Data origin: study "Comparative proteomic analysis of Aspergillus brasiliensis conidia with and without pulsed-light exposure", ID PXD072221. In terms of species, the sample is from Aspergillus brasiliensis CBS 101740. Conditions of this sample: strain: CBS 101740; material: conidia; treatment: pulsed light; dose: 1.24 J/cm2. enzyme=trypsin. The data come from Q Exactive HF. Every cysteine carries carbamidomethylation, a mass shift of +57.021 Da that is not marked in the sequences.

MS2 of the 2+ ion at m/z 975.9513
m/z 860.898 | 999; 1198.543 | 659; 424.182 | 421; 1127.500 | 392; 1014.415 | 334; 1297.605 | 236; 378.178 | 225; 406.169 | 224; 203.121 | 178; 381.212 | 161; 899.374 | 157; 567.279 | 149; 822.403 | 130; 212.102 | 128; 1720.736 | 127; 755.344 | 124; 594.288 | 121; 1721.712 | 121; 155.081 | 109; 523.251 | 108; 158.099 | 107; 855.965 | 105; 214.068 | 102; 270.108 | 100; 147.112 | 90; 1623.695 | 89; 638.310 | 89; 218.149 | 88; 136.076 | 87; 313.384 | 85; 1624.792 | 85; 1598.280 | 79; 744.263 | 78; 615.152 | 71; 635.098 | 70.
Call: MVPGGPDVALDCTAGEYAK
Estimated confidence: 0.99
Elemental formula: C83H131N21O29S2
Mass error: +0.9 ppm
Matched intensity: 69%
Backbone bonds with an ion: 11 of 18
Organism: Aspergillus brasiliensis
Measured neutral mass: 1949.888 Da
Fragment annotation:
* 860.898 = y17++
* 1198.543 = y11+
* 424.182 = internal PGGPD
* 1127.500 = y10+
* 1014.415 = y9+
* 1297.605 = y12+
* 203.121 = a2+
* 381.212 = y3+
* 567.279 = y5+
* 212.102 = internal PGG
* 755.344 = y14++
* 155.081 = internal PG
* 523.251 = internal PGGPDV
* 270.108 = internal GPD
* 147.112 = y1+
* 638.310 = y6+
* 218.149 = y2+
* 136.076 = immonium Y